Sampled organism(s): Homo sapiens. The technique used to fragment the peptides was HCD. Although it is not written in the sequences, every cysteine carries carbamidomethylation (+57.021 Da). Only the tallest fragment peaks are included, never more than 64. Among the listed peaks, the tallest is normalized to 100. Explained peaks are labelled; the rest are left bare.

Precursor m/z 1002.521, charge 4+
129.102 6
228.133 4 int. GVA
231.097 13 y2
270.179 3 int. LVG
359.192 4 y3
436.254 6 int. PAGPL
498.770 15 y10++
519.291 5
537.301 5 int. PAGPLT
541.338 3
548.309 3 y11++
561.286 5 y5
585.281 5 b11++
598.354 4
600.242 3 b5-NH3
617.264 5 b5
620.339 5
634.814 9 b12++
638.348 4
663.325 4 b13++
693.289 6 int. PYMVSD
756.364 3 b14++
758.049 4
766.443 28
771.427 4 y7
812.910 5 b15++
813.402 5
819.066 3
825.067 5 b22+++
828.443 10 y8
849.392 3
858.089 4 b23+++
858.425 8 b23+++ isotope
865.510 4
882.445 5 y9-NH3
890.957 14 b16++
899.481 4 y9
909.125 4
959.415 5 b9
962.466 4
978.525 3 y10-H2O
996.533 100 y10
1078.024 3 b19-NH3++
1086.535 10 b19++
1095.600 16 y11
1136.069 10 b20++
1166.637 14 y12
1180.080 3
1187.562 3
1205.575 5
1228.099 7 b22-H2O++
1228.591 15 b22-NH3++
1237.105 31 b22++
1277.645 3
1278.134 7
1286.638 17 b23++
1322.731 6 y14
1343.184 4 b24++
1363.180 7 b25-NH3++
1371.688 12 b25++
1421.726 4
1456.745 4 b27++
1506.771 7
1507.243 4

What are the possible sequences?
* QTHYSPGSTPLVGWLRPYMVSDVLGVAVPAGPLTTKPD (confident)

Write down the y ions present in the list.
y2, y3, y5, y7, y8, y9, y10, y11, y12 and y14.

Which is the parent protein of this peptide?
Snurportin-1 (SNUPN, O95149), residues 263 to 300.